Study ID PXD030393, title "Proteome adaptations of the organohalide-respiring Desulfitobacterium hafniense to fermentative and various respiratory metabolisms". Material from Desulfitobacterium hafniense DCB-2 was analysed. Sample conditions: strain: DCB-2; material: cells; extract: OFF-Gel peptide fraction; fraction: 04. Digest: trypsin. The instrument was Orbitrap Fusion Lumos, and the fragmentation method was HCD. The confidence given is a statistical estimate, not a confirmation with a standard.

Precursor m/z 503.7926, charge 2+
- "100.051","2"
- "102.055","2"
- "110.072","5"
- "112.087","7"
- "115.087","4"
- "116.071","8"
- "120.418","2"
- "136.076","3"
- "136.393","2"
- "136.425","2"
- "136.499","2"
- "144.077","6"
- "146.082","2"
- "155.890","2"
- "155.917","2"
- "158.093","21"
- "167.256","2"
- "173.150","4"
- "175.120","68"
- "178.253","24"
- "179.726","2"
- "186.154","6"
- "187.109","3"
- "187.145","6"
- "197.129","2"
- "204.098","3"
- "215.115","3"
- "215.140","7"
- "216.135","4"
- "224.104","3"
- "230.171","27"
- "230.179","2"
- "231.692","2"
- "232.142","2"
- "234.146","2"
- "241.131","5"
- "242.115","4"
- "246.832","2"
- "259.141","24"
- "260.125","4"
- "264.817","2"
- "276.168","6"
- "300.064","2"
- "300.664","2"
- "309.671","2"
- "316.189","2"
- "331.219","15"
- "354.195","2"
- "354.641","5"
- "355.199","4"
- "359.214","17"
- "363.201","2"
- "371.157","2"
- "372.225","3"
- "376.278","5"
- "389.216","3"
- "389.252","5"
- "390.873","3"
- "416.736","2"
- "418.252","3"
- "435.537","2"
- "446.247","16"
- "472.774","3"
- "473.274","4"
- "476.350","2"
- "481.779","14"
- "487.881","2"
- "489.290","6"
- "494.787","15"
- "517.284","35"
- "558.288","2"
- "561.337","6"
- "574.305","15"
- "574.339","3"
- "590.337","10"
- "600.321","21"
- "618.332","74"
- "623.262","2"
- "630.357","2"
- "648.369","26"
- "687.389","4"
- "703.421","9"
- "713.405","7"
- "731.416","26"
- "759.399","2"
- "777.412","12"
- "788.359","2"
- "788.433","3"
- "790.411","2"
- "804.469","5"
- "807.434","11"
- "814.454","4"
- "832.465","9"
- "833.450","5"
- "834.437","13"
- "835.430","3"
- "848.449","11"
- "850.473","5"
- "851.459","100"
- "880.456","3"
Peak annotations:
* 175.12 = y1
* 276.17 = y2
* 389.25 = y3
* 561.34 = y5
* 648.37 = y6
* 359.21 = b1
* 446.25 = b2
* 517.28 = b3
* 618.33 = b4
* 731.42 = b5
* 832.47 = b6
* 158.09 = y1-NH3
* 259.14 = y2-NH3
* 372.23 = y3-NH3
* 473.27 = y4-NH3
* 630.36 = y6-H2O
* 600.32 = b4-H2O
* 713.41 = b5-H2O
* 814.45 = b6-H2O
* 331.22 = a1
* 418.25 = a2
* 489.29 = a3
* 590.34 = a4
* 703.42 = a5
* 804.47 = a6
* 494.79 = parent-H2O 2+
* 187.15 = internal TL-CO
* 197.13 = internal TL-H2O
* 215.14 = internal TL
* 242.12 = internal SAT-H2O
* 260.13 = internal SAT
* 316.19 = internal TLT
* 102.06 = imm(E)
* 112.09 = imm(R-NH3)
* 230.17 = intact tag
Suggested sequence: [+229.1629]-ESATLTR
ID confidence: confident
Close rivals: n/a
Calculated mass: 1005.5658 Da
Matched intensity: 58%
From protein: Uncharacterized protein (Dhaf_3159, B8G1C9)
Neutral mass: 1005.571 Da
Residues whose order the peaks leave open: none